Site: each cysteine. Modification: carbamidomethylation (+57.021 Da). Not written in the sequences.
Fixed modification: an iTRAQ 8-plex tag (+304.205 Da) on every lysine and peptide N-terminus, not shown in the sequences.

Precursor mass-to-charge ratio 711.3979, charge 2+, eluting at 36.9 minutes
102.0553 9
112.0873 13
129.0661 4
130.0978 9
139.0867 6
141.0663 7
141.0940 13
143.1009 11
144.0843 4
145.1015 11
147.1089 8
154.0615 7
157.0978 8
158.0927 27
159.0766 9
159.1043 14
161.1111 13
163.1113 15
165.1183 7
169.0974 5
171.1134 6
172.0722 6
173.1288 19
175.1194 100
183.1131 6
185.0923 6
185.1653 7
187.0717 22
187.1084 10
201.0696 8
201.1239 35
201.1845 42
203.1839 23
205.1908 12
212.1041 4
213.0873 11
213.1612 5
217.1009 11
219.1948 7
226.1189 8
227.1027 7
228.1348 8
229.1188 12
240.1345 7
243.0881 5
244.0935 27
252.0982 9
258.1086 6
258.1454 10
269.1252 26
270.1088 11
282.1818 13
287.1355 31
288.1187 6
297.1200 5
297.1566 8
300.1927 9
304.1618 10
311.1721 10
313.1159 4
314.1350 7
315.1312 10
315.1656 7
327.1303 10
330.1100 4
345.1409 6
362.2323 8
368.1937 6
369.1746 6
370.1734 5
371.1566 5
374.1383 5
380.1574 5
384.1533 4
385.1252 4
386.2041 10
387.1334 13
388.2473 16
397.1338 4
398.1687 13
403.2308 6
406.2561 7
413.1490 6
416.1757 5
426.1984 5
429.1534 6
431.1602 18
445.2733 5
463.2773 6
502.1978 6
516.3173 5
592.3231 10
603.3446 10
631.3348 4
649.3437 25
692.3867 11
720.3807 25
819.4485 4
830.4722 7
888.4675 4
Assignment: TGEGAVSLVER - 99%
Molecular formula: C53[13C]7H104N17[15N]O21; Error: -1.1 ppm; Matched intensity: 39%; Bond coverage: 10 of 10; From protein: Anaphase-promoting complex subunit 5 (Anapc5, A1L1K3); Protein positions: 35-45; Neutral mass: 1420.781 Da; Residues the ladder does not order: none
Assigned peaks:
| m/z | ion |
|---|---|
| 102.0553 | imm(E) |
| 112.0873 | imm(R-NH3) |
| 158.0927 | y1-NH3 |
| 175.1194 | y1 |
| 228.1348 | int(GAV) |
| 240.1345 | int(AVS-H2O) |
| 244.0935 | int(GEG) |
| 258.1086 | int(EGA) |
| 258.1454 | int(AVS) |
| 282.1818 | int(VSL-H2O) |
| 287.1355 | y2-NH3 |
| 300.1927 | int(VSL) |
| 304.1618 | y2 |
| 315.1312 | int(GEGA) |
| 315.1656 | int(GAVS) |
| 386.2041 | y3-NH3 |
| 403.2308 | y3 |
| 406.2561 | b1 |
| 445.2733 | b2-H2O |
| 463.2773 | b2 |
| 516.3173 | y4 |
| 592.3231 | b3 |
| 603.3446 | y5 |
| 631.3348 | b4-H2O |
| 649.3437 | b4 |
| 692.3867 | a5 |
| 720.3807 | b5 |
| 819.4485 | b6 |
| 830.4722 | y8 |
| 888.4675 | b7-H2O |

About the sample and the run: Species: Rattus rattus. Sample conditions: material: INS-1E insulinoma cells; strain: INS-1E. Protein digestion was performed with trypsin. Note that the data were acquired on LTQ Orbitrap Velos with HCD fragmentation.